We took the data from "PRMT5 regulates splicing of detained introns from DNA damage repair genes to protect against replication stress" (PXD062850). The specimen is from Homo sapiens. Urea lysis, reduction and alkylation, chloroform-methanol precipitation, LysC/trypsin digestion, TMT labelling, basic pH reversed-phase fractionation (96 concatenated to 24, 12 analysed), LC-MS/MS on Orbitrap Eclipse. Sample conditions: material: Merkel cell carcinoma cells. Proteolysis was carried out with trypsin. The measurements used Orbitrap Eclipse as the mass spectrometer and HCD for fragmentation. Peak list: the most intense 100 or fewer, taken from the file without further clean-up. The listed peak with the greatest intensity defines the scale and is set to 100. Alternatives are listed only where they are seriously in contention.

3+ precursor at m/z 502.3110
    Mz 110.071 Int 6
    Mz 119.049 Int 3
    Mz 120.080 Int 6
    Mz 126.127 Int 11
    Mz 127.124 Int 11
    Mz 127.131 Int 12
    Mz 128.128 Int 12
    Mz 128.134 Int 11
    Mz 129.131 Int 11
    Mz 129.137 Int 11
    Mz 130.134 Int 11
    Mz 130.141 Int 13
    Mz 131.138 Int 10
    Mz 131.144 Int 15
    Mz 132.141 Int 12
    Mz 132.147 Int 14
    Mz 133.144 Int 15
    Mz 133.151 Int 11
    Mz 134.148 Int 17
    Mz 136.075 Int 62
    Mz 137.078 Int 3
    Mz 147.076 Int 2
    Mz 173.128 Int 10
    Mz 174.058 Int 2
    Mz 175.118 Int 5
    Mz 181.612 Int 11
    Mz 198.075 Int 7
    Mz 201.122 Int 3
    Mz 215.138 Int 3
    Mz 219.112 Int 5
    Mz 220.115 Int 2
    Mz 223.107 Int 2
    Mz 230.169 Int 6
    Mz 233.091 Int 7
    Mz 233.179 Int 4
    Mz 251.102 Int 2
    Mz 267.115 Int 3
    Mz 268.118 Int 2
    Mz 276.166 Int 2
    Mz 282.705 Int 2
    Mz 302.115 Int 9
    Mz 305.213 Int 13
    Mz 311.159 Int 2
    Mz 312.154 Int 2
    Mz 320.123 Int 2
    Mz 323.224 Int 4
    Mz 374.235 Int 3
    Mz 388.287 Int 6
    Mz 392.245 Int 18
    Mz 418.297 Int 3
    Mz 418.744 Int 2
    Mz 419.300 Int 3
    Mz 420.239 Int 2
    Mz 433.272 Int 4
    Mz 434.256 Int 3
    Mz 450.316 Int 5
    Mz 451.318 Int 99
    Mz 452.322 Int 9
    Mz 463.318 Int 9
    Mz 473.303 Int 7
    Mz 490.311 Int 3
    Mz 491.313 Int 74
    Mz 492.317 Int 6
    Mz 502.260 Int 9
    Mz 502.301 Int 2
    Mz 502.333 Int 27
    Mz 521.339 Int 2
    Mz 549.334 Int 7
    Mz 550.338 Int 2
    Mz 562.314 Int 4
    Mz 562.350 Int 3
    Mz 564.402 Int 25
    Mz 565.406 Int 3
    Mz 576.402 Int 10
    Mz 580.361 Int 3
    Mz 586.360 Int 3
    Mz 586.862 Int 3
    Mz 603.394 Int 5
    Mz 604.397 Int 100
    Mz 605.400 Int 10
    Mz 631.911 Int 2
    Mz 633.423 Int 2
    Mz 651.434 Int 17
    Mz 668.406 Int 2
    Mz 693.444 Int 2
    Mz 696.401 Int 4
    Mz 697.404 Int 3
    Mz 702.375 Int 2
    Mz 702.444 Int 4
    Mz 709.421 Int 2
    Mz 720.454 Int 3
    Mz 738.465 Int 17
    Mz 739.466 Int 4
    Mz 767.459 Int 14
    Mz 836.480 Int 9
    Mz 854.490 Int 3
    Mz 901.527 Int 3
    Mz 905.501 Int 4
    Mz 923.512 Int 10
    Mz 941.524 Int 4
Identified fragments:
- 451.318: y1 +K[+304.2071]
- 564.402: y2 +L
- 282.705: y2(2+)
- 651.434: y3 +S
- 738.465: y4 +S
- 901.527: y5 +Y
- 392.245: b1 +[+304.2071]-S
- 491.313: b2 +V
- 604.397: b3 +I
- 767.459: b4 +Y
- 854.490: b5 +S
- 941.524: b6 +S
- 633.423: y3-H2O
- 720.454: y4-H2O
- 473.303: b2-H2O
- 836.480: b5-H2O
- 923.512: b6-H2O
- 463.318: a2
- 576.402: a3
- 739.466: a4
- 173.128: internal SL-CO
- 201.122: internal SL
- 223.107: internal YS-CO
- 233.091: internal YS-H2O
- 251.102: internal YS
- 136.075: imm. Y
- 305.213: intact tag
- 126.127: reporter
- 127.124: reporter
- 127.131: reporter
- 128.128: reporter
- 128.134: reporter
- 129.131: reporter
- 129.137: reporter
- 130.134: reporter
- 130.141: reporter
- 131.138: reporter
- 131.144: reporter
- 132.141: reporter
- 132.147: reporter
- 133.144: reporter
- 133.151: reporter
- 134.148: reporter
- 137.078: imm. Y M+1
- 452.322: y1 M+1
- 492.317: b2 M+1
- 565.406: y2 M+1
- 605.400: b3 M+1
Rank 1: [+304.2071]-SVIYSSLK[+304.2071]
Conf.: firm, 99%
Formula: C57[13C]14H119N11[15N]4O19
Theoretical neutral mass: 1503.9158 Da
Precursor error: -3.1 ppm
Explained intensity: 77%
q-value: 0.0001
Precursor neutral mass: 1503.911 Da